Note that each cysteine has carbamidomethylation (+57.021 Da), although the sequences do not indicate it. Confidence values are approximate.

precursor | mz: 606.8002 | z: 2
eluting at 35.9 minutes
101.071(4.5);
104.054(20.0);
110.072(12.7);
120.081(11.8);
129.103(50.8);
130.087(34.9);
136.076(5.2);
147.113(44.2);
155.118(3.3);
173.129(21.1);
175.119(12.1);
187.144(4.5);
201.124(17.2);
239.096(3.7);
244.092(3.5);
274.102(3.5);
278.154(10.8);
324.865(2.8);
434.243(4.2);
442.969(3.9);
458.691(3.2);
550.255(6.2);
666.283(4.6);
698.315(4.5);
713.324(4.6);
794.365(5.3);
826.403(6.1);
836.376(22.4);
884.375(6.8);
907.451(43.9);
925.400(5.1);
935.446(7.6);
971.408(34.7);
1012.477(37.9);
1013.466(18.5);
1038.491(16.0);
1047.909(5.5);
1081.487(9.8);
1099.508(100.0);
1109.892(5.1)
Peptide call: ISGELQEGVMK, carrying a sodium ion in place of a proton (+21.982 Da) at an undetermined site (0.90)
Explained peaks:
- 101.071: immonium Q
- 104.054: immonium M
- 129.103: y1-H2O
- 130.087: y1-NH3
- 147.113: y1
- 173.129: a2
- 201.124: b2
- 274.102: SGE internal
- 278.154: y2
- 434.243: y4
- 550.255: y10++
- 713.324: y6
- 836.376: b8
- 907.451: a9
- 935.446: b9
- 1012.477: y9
- 1099.508: y10

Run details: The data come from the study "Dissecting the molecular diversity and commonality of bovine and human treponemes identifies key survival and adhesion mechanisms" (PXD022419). The sample: material: cell pellet. The proteins underwent trypsin digestion. The data come from Q Exactive.